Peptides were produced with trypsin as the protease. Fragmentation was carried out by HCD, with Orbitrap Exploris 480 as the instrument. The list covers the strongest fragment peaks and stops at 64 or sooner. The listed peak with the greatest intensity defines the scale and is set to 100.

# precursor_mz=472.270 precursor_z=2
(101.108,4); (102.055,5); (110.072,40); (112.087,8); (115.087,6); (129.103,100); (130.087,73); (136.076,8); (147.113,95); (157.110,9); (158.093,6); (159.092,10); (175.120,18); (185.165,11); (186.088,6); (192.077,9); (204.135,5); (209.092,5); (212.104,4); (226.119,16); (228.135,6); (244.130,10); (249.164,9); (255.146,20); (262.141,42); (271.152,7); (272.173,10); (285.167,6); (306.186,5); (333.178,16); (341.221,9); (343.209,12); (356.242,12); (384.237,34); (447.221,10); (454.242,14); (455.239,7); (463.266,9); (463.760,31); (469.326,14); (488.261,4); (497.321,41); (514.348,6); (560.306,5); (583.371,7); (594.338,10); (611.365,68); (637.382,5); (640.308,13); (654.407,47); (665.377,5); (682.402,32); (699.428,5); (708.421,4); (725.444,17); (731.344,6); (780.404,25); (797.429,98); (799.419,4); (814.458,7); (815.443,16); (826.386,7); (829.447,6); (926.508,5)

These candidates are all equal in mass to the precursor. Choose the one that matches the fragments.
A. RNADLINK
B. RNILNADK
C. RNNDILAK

B, peptide RNILNADK. b and y ions matched to peaks: 3 for A, 13 for B and 3 for C.

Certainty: near certain
Assignments:
imm K	101.108
imm R-NH3	112.087
y1-H2O	129.103
y1-NH3	130.087
y1	147.113
internal-NA-CO	158.093
internal-NA	186.088
internal-NI	228.135
y2-H2O	244.130
b4++	249.164
y2	262.141
b2	271.152
b5++	306.186
y3	333.178
internal-NIL	341.221
a3	356.242
b3	384.237
y4	447.221
prec-H2O++	463.266
prec-NH3++	463.760
a4	469.326
b4	497.321
y5	560.306
a5	583.371
b5-NH3	594.338
b5	611.365
a6	654.407
b6-NH3	665.377
b6	682.402
b7-NH3	780.404
b7	797.429